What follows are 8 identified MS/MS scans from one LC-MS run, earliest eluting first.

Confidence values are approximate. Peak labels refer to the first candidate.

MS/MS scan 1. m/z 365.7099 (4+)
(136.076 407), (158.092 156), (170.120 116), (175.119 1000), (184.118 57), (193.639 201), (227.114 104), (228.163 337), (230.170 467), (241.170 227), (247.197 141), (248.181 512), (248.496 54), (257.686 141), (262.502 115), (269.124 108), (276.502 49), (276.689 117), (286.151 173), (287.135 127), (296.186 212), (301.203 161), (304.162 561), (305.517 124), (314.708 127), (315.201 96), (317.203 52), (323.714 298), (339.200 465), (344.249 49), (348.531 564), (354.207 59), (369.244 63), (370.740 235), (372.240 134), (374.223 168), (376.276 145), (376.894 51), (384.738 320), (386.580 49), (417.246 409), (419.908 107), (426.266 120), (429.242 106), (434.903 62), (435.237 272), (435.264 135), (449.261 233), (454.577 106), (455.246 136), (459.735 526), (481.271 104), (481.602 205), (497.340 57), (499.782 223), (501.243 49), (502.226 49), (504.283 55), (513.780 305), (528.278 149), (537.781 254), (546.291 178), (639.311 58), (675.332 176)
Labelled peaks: 175.119: y1; 348.531: b7+++; 304.162: y2; 459.735: y7++; 230.170: cleaved tag; 417.246: y3; 384.738: b5-NH3++; 513.780: b7-NH3++; 537.781: y9++; 449.261: b6-NH3++; 193.639: b1++; 546.291: y4; 675.332: y5; 286.151: y2-H2O; 158.092: y1-NH3; 528.278: y4-H2O; 287.135: y2-NH3; 305.517: b6+++; 426.266: b2-NH3; 262.502: b5+++; 429.242: b9+++; 315.201: b4++; 502.226: int(SREE)
Rank 1: [TMT6plex]-RGVSREEIER
Probability correct: 0.99
Calculated mass: 1458.8106 Da
Measured neutral mass: 1458.810 Da

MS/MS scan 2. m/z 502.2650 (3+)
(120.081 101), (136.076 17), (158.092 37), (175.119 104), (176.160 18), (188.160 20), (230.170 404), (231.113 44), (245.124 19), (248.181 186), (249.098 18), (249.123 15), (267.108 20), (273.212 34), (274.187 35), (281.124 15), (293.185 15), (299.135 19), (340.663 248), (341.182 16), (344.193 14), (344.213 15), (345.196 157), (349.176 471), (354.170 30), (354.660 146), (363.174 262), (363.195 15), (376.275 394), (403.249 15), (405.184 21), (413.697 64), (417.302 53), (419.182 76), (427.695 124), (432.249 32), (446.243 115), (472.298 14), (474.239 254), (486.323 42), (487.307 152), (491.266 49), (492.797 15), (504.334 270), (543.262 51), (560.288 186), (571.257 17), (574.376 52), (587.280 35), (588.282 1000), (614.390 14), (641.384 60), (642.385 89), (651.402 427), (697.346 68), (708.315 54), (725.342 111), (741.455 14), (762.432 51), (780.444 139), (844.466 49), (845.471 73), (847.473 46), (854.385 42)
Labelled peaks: 588.282: b3; 651.402: y3; 230.170: cleaved tag; 376.275: y1; 504.334: y2; 363.174: b4++; 474.239: b2; 560.288: a3; 345.196: b1; 487.307: y2-NH3; 354.660: b4-NH3++; 780.444: y4; 427.695: b5++; 446.243: a2; 725.342: b4; 120.081: imm. F; 419.182: b5-NH3++; 697.346: a4; 708.315: b4-NH3; 762.432: y4-H2O; 486.323: y2-H2O; 854.385: b5; 354.170: b4-H2O++; 267.108: int(HE); 249.098: int(HE-H2O); 571.257: b3-NH3
Rank 1: [TMT6plex]-DENHEFQK[TMT6plex]
Probability correct: 0.99
Calculated mass: 1503.7724 Da
Organism: Homo sapiens
Measured neutral mass: 1503.773 Da

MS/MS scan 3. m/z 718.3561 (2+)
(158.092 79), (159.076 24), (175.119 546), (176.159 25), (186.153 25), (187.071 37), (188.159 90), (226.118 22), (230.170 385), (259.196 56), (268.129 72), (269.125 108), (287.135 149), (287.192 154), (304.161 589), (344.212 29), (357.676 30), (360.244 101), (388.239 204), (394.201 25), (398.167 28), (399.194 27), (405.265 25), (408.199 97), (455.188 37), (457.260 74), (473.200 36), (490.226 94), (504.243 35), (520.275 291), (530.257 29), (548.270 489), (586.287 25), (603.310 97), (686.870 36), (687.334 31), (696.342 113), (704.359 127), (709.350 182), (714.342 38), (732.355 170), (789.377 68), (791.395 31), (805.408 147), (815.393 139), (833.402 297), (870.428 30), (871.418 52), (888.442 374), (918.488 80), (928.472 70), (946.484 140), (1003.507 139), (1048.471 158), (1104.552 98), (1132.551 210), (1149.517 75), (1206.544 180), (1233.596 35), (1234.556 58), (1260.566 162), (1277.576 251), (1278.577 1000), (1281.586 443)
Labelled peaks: 304.161: y2; 175.119: y1; 548.270: b3; 230.170: cleaved tag; 888.442: y8; 833.402: b6; 520.275: a3; 1132.551: b9; 388.239: b2; 709.350: precursor-H2O++; 732.355: b5; 1048.471: y9; 287.192: b1; 287.135: y2-NH3; 805.408: a6; 946.484: b7; 1003.507: b8; 815.393: b6-H2O; 704.359: y6; 360.244: a2; 1104.552: a9; 603.310: y5; 490.226: y4; 918.488: a7; 158.092: y1-NH3; 1149.517: y10; 928.472: b7-H2O; 259.196: a1; 871.418: y8-NH3; 714.342: b5-H2O; 187.071: int(GE); 473.200: y4-NH3; 687.334: y6-NH3; 791.395: y7; 870.428: y8-H2O; 530.257: b3-H2O; 586.287: y5-NH3; 159.076: int(GE-CO)
Rank 1: [TMT6plex]-GTC[Carbamidomethyl]PSTLGEER
Probability correct: 0.99
Calculated mass: 1434.6976 Da
Organism: Homo sapiens
Measured neutral mass: 1434.698 Da

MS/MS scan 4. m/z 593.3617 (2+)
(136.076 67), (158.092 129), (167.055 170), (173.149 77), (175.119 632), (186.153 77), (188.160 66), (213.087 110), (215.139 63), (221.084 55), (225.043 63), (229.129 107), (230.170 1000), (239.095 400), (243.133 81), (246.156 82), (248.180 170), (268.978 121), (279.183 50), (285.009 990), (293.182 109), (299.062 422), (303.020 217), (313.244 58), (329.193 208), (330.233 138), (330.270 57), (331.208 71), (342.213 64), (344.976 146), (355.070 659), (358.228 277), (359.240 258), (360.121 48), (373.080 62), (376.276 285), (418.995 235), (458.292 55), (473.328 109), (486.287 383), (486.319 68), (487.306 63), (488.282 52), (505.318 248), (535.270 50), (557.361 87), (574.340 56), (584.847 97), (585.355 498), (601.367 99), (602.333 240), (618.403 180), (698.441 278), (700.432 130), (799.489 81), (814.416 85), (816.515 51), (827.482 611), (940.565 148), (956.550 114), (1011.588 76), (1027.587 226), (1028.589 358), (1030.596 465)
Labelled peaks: 230.170: cleaved tag; 175.119: y1; 827.482: b5; 585.355: b3; 486.287: b2; 698.441: b4; 358.228: b1; 359.240: y3; 940.565: b6; 330.233: a1; 700.432: y6; 158.092: y1-NH3; 229.129: y2-NH3; 601.367: y5; 584.847: precursor-NH3++; 557.361: a3; 246.156: y2; 799.489: a5; 342.213: y3-NH3; 458.292: a2; 488.282: y4
Rank 1: [TMT6plex]-QQVIELAR
Probability correct: 0.99
Calculated mass: 1184.7080 Da
Organism: Homo sapiens
Measured neutral mass: 1184.709 Da

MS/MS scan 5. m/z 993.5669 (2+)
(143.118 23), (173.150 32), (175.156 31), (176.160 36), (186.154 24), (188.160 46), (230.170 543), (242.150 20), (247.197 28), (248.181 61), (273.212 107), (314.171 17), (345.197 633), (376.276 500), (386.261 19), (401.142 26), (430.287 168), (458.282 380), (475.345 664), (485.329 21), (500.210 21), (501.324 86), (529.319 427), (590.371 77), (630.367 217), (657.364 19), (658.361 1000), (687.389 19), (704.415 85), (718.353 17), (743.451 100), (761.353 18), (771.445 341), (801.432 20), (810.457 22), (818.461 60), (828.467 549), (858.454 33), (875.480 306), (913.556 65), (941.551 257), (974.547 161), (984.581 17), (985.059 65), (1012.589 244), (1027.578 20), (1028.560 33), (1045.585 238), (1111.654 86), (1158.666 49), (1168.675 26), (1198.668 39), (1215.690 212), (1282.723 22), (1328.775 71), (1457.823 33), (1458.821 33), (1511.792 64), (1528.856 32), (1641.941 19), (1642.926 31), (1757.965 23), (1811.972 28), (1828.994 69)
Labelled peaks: 658.361: b4; 475.345: y2; 345.197: b1; 828.467: b6; 230.170: cleaved tag; 376.276: y1; 529.319: b3; 458.282: b2; 771.445: b5; 875.480: y6; 941.551: b7; 1012.589: b8; 1045.585: y8; 630.367: a4; 1215.690: y10; 430.287: a2; 974.547: y7; 743.451: a5; 1111.654: b9; 501.324: a3; 704.415: y4; 590.371: y3; 1328.775: y11; 913.556: a7; 985.059: precursor-NH3++; 1511.792: b13; 818.461: y5; 1158.666: y9; 1198.668: y10-NH3; 858.454: y6-NH3; 1458.821: y12 M+1; 1457.823: y12; 1028.560: y8-NH3; 1528.856: y13; 401.142: int(GNND); 1168.675: b10; 810.457: b6-H2O; 1282.723: b11; 801.432: y5-NH3; 242.150: int(GIA); 1027.578: y8-H2O; 687.389: y4-NH3; 1641.941: y14; 314.171: int(LAE)
Rank 1: [TMT6plex]-DLAEIGIAVGNNDVK[TMT6plex]
Probability correct: 0.99
Calculated mass: 1985.1199 Da
Organism: Homo sapiens
Measured neutral mass: 1985.119 Da

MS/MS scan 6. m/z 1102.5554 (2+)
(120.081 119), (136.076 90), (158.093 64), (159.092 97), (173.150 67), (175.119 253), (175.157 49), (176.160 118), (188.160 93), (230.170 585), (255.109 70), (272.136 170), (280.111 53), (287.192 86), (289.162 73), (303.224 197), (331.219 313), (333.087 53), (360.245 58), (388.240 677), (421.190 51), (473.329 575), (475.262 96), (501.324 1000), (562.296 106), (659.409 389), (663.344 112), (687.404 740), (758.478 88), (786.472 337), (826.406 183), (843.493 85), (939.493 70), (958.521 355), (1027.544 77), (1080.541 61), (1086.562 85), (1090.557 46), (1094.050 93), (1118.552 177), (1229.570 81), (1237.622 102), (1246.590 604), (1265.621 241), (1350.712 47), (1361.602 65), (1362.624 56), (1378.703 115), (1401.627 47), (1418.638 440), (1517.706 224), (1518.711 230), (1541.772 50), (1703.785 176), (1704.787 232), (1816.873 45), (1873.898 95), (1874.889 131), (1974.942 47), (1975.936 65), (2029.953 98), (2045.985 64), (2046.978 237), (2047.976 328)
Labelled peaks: 501.324: b3; 687.404: b4; 388.240: b2; 1246.590: y10; 230.170: cleaved tag; 473.329: a3; 1418.638: y12; 659.409: a4; 958.521: b7; 786.472: b5; 331.219: b1; 175.119: y1; 1265.621: b9; 1704.787: y14 M+1; 1518.711: y13 M+1; 1517.706: y13; 303.224: a1; 826.406: y7; 1118.552: b8; 1703.785: y14; 272.136: y2-NH3; 1874.889: y16 M+1; 120.081: imm. F; 1378.703: b10; 663.344: y6; 562.296: y5; 1237.622: a9; 159.092: imm. W; 475.262: y4; 1873.898: y16; 1094.050: precursor-NH3++; 136.076: imm. Y; 758.478: a5; 843.493: b6; 1086.562: y9; 1229.570: y10-NH3; 289.162: y2; 939.493: y8; 158.093: y1-NH3; 360.245: a2; 333.087: int(GDC[Carbamidomethyl]); 421.190: int(C[Carbamidomethyl]FI); 1541.772: b11; 1350.712: a10; 1090.557: a8; 1816.873: b14
Rank 1: [TMT6plex]-TGLWVGDC[Carbamidomethyl]FIYTSSVNR
Probability correct: 0.99
Calculated mass: 2203.0935 Da
Organism: Homo sapiens
Measured neutral mass: 2203.096 Da

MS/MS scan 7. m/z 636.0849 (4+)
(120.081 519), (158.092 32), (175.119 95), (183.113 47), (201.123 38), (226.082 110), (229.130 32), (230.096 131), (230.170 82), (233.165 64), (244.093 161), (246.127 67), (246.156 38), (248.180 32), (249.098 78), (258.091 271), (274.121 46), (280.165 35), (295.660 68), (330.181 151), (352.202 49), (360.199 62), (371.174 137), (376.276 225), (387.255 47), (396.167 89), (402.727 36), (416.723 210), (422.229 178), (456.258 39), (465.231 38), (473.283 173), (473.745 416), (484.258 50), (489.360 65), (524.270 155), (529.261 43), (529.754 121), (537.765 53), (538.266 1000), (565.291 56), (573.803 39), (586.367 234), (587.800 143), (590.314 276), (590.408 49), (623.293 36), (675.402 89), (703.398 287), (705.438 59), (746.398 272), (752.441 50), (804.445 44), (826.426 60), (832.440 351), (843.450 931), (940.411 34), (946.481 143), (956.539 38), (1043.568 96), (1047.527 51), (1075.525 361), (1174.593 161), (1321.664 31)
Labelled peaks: 843.450: y7; 120.081: imm. F; 1075.525: b8-CH4SO; 832.440: b6-CH4SO; 703.398: b5-CH4SO; 590.314: b4-CH4SO; 746.398: y6; 586.367: y5; 422.229: y7++; 473.283: y4; 1174.593: b9-CH4SO; 946.481: b7-CH4SO; 371.174: int(LPC[Carbamidomethyl]); 1043.568: y9; 175.119: y1; 230.170: cleaved tag; 360.199: y3; 826.426: y7-NH3; 484.258: int(LPC[Carbamidomethyl]I); 456.258: y4-NH3; 246.156: y2; 956.539: y8; 158.092: y1-NH3; 229.130: y2-NH3; 1321.664: b10-CH4SO
Rank 1: [TMT6plex]-GM[Oxidation]YGIENEVFLSLPC[Carbamidomethyl]ILNAR
Probability correct: 0.90
Calculated mass: 2540.2970 Da
Organism: Homo sapiens
Measured neutral mass: 2540.310 Da

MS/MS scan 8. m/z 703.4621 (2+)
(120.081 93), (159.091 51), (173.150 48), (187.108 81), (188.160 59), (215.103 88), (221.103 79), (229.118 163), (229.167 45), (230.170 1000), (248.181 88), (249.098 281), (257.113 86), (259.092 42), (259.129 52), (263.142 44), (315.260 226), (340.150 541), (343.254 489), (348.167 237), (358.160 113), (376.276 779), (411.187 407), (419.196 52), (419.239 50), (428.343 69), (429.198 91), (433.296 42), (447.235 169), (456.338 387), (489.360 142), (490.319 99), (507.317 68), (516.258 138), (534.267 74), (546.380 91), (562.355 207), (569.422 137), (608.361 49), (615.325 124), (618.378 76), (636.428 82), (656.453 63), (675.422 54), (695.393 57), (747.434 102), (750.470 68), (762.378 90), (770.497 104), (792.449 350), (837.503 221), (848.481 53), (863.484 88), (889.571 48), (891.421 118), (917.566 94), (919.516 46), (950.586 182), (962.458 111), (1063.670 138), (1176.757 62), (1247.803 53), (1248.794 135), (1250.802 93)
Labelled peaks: 230.170: cleaved tag; 376.276: y1; 343.254: b1; 456.338: b2; 315.260: a1; 837.503: y5; 950.586: y6; 489.360: y2; 1063.670: y7; 569.422: b3; 770.497: b5; 917.566: b6; 120.081: imm. F; 636.428: y3; 428.343: a2; 750.470: y4; 656.453: b4; 889.571: a6
Rank 1: [TMT6plex]-LIISNFLK[TMT6plex]
Probability correct: 0.99
Calculated mass: 1404.9110 Da
Organism: Homo sapiens
Measured neutral mass: 1404.910 Da

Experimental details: Biological source: Homo sapiens. Sample details: material: lung tissue; clinical group: never-smoker lung adenocarcinoma without EGFR or ALK alteration; extract: tryptic peptides, high-pH reversed-phase fraction, global proteome; fraction: 15. The proteins had been digested by trypsin. Instrument: Q Exactive, HCD.